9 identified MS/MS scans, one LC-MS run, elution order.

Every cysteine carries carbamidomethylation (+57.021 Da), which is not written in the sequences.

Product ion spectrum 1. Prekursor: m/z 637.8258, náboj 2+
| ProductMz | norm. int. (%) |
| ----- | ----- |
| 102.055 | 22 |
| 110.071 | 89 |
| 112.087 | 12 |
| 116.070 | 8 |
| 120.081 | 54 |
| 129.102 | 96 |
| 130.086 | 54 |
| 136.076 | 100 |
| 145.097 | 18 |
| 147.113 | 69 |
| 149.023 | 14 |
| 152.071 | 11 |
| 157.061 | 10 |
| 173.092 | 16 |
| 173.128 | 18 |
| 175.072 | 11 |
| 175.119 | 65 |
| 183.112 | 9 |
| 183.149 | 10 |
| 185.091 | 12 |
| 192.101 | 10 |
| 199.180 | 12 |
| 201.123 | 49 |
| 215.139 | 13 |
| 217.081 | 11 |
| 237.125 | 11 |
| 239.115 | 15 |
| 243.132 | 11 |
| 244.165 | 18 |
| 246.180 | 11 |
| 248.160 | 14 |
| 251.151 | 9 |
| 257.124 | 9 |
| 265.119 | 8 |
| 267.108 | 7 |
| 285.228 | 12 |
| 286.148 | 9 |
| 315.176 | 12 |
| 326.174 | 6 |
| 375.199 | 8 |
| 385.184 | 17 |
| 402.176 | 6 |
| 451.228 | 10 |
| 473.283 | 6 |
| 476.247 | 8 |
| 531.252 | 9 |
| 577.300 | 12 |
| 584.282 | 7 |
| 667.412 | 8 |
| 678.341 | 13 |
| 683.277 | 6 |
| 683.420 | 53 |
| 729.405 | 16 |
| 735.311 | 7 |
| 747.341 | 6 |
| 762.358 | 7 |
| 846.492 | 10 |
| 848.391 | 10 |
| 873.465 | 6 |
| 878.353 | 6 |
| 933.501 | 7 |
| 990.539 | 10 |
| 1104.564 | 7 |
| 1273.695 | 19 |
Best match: YTHTYSLYVK 90%
Modifications: none
Molecular formula: C61H87N13O17
Precursor mass error: +2.2 ppm
Backbone bonds with an ion: 4 of 9
Precursor neutral mass: 1273.637 Da
Peak labels: 136.076 imm. Y; 129.102 y1-18; 110.071 imm. H; 147.113 y1; 130.086 y1-17; 246.180 y2; 237.125 a2; 848.391 b7-18; 265.119 b2; 735.311 b6-18; 873.465 y7; 402.176 b3

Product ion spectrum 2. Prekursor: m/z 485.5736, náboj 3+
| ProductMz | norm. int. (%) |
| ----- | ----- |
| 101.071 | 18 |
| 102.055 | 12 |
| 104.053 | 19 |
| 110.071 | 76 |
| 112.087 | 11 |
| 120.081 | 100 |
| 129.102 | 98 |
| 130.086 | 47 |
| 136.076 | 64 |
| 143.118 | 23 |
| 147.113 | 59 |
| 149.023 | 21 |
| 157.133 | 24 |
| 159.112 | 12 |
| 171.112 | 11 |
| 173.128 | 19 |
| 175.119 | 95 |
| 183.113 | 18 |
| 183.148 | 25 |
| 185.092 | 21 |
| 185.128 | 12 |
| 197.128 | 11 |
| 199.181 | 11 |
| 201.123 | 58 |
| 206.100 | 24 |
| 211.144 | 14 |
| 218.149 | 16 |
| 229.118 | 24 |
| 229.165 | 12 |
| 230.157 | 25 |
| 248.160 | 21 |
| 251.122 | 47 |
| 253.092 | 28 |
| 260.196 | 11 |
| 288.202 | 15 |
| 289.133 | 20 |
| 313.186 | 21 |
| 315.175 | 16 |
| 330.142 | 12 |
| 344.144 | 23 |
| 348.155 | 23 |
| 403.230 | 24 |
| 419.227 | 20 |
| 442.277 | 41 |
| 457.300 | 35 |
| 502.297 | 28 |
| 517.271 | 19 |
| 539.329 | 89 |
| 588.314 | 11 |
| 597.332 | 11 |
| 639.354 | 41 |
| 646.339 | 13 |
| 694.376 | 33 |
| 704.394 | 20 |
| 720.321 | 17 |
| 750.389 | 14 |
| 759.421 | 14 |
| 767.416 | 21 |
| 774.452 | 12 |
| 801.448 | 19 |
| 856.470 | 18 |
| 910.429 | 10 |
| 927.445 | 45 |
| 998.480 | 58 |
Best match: IDDIACQHVLDR 99%
Modifications: only the fixed ones
Molecular formula: C60H99N19O21S
Precursor mass error: +0.4 ppm
Backbone bonds with an ion: 9 of 11
Precursor neutral mass: 1453.699 Da
Peak labels: 175.119 y1; 110.071 imm. H; 998.480 y8; 201.123 a2; 927.445 y7; 639.354 y5; 502.297 y4; 229.118 b2; 403.230 y3; 344.144 b3; 767.416 y6; 101.071 imm. Q; 750.389 y6-17; 112.087 imm. R-17

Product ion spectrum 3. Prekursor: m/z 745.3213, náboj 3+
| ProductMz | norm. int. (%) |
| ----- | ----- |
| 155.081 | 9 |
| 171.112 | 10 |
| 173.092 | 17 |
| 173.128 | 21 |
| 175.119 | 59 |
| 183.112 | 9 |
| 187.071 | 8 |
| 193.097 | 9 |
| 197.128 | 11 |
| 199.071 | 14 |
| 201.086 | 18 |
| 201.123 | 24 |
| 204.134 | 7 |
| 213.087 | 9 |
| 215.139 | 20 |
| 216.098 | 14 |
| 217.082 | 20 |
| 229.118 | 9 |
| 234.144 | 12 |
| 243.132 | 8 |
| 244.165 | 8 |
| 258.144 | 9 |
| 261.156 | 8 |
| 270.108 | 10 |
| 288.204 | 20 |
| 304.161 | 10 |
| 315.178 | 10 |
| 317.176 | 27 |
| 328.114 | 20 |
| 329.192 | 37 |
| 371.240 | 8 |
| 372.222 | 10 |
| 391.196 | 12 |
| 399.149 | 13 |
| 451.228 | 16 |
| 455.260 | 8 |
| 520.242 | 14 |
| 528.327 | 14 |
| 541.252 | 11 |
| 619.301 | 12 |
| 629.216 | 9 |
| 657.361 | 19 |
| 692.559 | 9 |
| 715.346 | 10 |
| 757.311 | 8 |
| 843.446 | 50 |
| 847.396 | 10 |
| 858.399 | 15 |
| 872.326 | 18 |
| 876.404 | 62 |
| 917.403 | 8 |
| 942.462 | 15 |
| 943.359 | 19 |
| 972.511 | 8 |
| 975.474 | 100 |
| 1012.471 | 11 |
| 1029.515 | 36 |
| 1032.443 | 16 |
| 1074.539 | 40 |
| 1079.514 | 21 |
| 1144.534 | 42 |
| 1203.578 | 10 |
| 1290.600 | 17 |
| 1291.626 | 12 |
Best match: KPDDWDDAM[Oxidation]DGEWERPQK 90%
Modifications: oxidation on M9
Molecular formula: C95H136N26O35S
Precursor mass error: +1.7 ppm
Backbone bonds with an ion: 8 of 17
Precursor neutral mass: 2232.942 Da
Peak labels: 843.446 y6; 1144.534 y9; 329.192 y5(2+); 1029.515 y8; 328.114 int(PDD); 657.361 y5; 872.326 b7; 528.327 y4; 1012.471 y8-17; 372.222 y3; 258.144 y2-17; 629.216 int(PDDWD); 757.311 b6

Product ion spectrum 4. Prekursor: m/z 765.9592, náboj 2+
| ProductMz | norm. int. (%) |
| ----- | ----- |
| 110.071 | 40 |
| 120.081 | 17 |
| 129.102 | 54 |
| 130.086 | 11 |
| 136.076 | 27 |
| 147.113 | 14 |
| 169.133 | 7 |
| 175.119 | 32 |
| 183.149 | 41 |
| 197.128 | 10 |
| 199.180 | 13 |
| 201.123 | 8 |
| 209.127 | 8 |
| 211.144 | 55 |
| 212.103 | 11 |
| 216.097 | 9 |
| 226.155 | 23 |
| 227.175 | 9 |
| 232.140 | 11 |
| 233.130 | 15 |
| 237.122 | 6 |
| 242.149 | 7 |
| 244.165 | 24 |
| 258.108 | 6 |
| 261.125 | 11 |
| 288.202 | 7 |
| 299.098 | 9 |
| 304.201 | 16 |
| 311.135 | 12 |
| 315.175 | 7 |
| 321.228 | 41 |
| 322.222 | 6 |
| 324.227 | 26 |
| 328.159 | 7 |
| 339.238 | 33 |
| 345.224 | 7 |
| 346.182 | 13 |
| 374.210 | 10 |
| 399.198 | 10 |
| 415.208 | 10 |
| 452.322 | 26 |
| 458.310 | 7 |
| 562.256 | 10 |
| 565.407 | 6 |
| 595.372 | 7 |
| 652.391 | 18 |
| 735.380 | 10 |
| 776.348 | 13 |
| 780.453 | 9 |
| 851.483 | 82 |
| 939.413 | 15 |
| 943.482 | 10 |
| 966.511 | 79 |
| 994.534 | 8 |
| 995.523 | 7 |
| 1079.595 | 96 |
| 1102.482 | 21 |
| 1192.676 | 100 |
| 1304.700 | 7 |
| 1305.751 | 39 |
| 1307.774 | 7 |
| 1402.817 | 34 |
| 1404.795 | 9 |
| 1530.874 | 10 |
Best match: KPIIIDAQGHLLGR 99%
Modifications: none
Molecular formula: C69H119N21O18
Precursor mass error: -0.2 ppm
Backbone bonds with an ion: 13 of 13
Precursor neutral mass: 1529.904 Da
Peak labels: 1192.676 y11; 1079.595 y10; 851.483 y8; 966.511 y9; 211.144 int(PI); 183.149 int(PI-28); 321.228 b3-18; 110.071 imm. H; 1305.751 y12; 1402.817 y13; 339.238 b3; 175.119 y1; 324.227 int(PII); 452.322 b4; 226.155 b2; 652.391 y6; 199.180 int(II-28); 232.140 y2; 780.453 y7; 227.175 int(II); 209.127 b2-17; 345.224 y3; 458.310 y4; 595.372 y5; 565.407 b5

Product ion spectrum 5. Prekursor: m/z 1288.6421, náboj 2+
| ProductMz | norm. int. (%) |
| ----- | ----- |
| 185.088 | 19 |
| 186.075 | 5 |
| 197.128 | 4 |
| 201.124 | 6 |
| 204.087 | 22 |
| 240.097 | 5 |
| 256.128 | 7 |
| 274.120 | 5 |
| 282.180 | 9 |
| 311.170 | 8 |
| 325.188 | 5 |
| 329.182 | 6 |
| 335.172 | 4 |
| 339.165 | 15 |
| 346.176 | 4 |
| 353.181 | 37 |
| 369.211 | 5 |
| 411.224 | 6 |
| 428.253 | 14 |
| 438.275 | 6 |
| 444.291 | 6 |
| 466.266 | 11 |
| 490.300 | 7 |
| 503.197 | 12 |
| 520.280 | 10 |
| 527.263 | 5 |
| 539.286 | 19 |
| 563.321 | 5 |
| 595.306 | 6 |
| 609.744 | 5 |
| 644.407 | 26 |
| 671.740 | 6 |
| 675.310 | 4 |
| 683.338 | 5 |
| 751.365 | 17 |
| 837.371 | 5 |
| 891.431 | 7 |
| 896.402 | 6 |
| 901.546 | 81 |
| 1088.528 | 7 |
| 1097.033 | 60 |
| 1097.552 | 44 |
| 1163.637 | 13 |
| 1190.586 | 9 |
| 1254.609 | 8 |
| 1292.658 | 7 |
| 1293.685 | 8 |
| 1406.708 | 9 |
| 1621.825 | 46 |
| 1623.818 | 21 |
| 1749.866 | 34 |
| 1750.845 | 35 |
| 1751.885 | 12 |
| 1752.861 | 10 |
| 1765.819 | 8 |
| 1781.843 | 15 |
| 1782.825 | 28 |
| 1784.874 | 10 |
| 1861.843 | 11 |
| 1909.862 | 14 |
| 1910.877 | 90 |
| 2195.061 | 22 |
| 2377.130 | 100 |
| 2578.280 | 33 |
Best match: SIPSPAIECGGTNEFDKESLGIVR 90%
Modifications: only the fixed ones
Molecular formula: C110H178N30O39S
Precursor mass error: +4.2 ppm
Backbone bonds with an ion: 9 of 23
Precursor neutral mass: 2575.270 Da
Peak labels: 1910.877 y17; 901.546 y8; 1621.825 y15; 353.181 int(PSPA); 644.407 y6; 1781.843 y16; 1163.637 y10; 466.266 int(PSPAI); 282.180 int(PAI); 1406.708 y12; 256.128 int(SPA); 891.431 y16(2+); 595.306 int(PSPAIE); 201.124 b2; 411.224 int(PAIE); 444.291 y4; 369.211 int(SPAI)

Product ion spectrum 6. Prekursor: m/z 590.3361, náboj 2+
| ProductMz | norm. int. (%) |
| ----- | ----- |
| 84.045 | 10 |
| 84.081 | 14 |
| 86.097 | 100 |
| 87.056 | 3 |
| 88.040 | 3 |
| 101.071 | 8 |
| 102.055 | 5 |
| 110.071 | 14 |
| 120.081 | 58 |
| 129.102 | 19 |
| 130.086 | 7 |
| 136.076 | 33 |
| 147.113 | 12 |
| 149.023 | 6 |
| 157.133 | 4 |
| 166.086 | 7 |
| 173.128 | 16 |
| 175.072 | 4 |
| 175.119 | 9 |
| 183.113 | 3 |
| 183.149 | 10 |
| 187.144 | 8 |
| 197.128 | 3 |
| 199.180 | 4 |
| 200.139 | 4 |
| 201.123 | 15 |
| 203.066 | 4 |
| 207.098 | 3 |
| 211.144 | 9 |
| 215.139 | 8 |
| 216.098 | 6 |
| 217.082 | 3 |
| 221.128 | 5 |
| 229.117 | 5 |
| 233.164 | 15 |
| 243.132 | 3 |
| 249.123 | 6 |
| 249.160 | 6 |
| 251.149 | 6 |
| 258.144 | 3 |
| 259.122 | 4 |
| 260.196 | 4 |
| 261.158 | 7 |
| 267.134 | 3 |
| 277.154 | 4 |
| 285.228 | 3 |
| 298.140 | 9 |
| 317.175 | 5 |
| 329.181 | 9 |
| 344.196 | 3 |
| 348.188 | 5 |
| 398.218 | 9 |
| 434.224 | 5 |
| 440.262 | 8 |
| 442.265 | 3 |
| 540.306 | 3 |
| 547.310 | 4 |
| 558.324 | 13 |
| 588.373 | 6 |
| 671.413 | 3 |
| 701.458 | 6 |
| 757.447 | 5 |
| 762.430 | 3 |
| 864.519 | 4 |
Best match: DSLYITNLLK 85%; alternatively FLTFLPLSNK 10%
The evidence is split between these peptides.
Modifications: none
Molecular formula: C54H90N12O17
Precursor mass error: +2.5 ppm
Backbone bonds with an ion: 6 of 9
Precursor neutral mass: 1178.658 Da
Peak labels (best match): 86.097 imm. L/I; 136.076 imm. Y; 129.102 y1-18; 84.081 imm. K-17; 147.113 y1; 329.181 int(ITN); 298.140 b3-18; 130.086 y1-17; 588.373 y5; 701.458 y6; 864.519 y7; 203.066 b2; 175.072 a2; 260.196 y2; 87.056 imm. N; 442.265 int(ITNL); 88.040 a1
Probable co-eluting peptide: IHFPLATYAPIISAEK, charge 3, m/z 591.00; its peaks: 251.149 b2; 398.218 b3; 434.224 y4; 547.310 y5; 757.447 y7

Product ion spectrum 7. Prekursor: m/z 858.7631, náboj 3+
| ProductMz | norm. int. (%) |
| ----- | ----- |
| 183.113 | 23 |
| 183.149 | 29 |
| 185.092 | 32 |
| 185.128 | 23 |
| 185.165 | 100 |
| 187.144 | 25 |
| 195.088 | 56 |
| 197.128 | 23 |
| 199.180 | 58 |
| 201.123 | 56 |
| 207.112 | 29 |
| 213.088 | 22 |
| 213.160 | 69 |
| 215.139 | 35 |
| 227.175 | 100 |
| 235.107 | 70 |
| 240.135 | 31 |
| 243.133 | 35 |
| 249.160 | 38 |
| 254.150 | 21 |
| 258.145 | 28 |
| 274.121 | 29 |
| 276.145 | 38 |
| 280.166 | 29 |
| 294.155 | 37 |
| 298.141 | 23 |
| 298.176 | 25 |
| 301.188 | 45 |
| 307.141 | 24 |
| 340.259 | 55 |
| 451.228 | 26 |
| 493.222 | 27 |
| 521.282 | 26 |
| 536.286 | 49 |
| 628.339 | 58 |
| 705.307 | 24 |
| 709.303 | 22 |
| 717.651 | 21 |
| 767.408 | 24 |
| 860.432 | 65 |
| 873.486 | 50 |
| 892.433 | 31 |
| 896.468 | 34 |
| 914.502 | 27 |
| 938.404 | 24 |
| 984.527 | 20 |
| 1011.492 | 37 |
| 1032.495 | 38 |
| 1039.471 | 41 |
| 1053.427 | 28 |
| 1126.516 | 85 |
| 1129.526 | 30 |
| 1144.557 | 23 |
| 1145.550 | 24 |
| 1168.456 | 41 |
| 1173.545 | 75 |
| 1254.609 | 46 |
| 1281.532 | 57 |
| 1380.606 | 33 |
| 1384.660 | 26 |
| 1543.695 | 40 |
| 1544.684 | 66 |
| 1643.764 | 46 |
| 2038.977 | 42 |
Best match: HGVIEPLSVVCEKDDEFVAQFR 90%
Modifications: only the fixed ones
Molecular formula: C114H176N30O36S
Precursor mass error: +3.5 ppm
Backbone bonds with an ion: 10 of 21
Precursor neutral mass: 2573.267 Da
Peak labels: 1126.516 y9; 195.088 b2; 536.286 b5; 1254.609 y10; 2038.977 y17; 1543.695 y12; 276.145 b3-18; 294.155 b3; 1011.492 y8; 896.468 y7; 280.166 int(PLS-18); 914.502 b9-18; 521.282 y4; 298.176 int(PLS); 767.408 y6

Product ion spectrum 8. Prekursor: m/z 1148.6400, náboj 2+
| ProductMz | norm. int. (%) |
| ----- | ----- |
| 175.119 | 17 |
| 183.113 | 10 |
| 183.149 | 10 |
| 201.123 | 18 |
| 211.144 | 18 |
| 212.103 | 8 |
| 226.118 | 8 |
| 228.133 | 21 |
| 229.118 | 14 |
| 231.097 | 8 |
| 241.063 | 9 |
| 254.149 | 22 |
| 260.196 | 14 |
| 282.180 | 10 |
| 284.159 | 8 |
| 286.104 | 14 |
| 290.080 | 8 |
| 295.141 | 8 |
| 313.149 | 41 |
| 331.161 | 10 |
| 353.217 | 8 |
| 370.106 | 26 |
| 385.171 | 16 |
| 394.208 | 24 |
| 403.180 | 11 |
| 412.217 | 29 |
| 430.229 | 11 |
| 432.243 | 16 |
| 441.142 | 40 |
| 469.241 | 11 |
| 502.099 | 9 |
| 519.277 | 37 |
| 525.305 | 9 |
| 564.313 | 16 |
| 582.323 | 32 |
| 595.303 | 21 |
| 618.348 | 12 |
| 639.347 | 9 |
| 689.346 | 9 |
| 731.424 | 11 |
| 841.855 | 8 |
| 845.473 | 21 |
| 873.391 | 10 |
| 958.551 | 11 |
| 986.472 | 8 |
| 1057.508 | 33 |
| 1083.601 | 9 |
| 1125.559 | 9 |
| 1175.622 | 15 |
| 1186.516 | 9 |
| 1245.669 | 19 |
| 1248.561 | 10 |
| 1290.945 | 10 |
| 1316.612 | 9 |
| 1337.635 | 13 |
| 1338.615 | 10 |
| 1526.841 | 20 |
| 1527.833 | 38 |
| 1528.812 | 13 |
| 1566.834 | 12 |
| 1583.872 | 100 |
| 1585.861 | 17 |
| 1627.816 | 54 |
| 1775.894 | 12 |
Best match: GTATVLGIGPALASEINLVSGDLK 99%
Modifications: none
Molecular formula: C101H174N26O34
Precursor mass error: -1.4 ppm
Backbone bonds with an ion: 12 of 23
Precursor neutral mass: 2295.265 Da
Peak labels: 1583.872 y16; 313.149 b4-18; 519.277 y5; 582.323 b7-18; 412.217 b5-18; 845.473 y8; 228.133 int(GIG); 1526.841 y15; 1245.669 y12; 432.243 y4; 260.196 y2; 618.348 y6; 1566.834 y16-17; 430.229 b5; 731.424 y7; 958.551 y9; 282.180 int(PAL); 331.161 b4; 525.305 b6-18; 226.118 int(GPA); 353.217 int(PALA); 212.103 b3-18

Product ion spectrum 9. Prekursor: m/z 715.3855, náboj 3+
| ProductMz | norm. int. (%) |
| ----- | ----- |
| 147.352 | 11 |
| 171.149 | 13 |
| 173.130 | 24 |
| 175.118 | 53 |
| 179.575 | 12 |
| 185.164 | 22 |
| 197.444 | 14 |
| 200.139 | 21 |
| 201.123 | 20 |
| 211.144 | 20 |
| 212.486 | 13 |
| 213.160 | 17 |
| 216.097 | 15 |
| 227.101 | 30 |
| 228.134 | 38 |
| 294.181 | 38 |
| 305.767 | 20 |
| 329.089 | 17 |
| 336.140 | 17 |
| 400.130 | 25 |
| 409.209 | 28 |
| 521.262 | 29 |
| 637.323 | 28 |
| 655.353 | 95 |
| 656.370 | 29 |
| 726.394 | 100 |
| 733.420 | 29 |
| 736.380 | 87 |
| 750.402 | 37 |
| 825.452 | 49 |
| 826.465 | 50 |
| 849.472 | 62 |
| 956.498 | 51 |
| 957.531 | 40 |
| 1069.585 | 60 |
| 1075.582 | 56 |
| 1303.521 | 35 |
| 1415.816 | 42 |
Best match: LPPVDEVVPEIMVAYFGLR 99%
Modifications: none
Molecular formula: C101H158N22O27S
Precursor mass error: -1.9 ppm
Backbone bonds with an ion: 9 of 18
Precursor neutral mass: 2143.135 Da
Peak labels: 726.394 y6; 655.353 y5; 849.472 b8; 1069.585 y9; 175.118 y1; 956.498 y8; 825.452 y7; 294.181 int(PPV); 750.402 b7; 227.101 int(PE); 409.209 int(PPVD); 211.144 b2

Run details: Sample from Schistosoma mansoni. Recorded for this sample: material: male posterior third (back end); time: adult, 45 days after mouse infection; sex: male. Protein cleavage by trypsin.